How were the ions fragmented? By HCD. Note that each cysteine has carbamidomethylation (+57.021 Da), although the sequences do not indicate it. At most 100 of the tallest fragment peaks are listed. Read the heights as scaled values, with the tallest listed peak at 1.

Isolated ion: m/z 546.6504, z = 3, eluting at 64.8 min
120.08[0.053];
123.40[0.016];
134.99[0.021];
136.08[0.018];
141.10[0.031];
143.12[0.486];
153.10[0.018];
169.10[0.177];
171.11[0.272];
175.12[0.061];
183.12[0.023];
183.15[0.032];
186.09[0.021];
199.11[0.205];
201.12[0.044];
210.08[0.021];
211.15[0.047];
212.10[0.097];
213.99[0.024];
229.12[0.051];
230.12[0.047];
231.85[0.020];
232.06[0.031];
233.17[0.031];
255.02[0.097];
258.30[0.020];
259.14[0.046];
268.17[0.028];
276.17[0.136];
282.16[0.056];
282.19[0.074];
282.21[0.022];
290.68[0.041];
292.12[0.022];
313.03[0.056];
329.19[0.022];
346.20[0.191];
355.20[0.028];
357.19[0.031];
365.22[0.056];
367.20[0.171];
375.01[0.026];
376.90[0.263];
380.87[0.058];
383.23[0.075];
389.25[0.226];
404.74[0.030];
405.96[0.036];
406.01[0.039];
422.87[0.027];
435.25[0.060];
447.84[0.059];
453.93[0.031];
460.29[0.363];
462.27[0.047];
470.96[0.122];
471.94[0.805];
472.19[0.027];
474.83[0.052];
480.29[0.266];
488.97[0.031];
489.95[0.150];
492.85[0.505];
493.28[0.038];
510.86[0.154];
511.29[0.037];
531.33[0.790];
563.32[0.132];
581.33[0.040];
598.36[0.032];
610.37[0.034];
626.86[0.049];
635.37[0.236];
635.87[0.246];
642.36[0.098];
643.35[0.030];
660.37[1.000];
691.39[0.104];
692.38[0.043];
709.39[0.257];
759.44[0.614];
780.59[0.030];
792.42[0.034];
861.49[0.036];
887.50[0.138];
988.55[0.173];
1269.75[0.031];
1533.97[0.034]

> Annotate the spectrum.
  175.12 y1
  276.17 y2
  389.25 y3
  460.29 y4
  531.33 y5
  660.37 y6
  759.44 y7
  887.50 y8
  988.55 y9
  635.37 y12^2+
  171.11 b2
  268.17 b3
  259.14 y2-NH3
  642.36 y6-H2O
  643.35 y6-NH3
  435.25 y8-H2O^2+
  626.86 y12-NH3^2+
  153.10 b2-H2O
  861.49 b9-H2O
  143.12 a2
  141.10 internal PA-CO
  169.10 internal PA
  183.15 internal LP-CO
  199.11 internal PT
  201.12 internal VE-CO
  211.15 internal LP
  212.10 internal TQ-H2O
  229.12 internal VE
  230.12 internal TQ
  367.20 internal PTPA
  480.29 internal PTPAL
  511.29 internal PALTQ
  635.87 y12^2+ 13C

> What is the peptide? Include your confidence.
1. GLPTPALTQVEAAITR: 99%

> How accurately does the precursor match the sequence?
With a calculated m/z of 546.6455, the error comes to +8.9 ppm.

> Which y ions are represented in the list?
y1, y2, y3, y4, y5, y6, y7, y8, y9 and y12.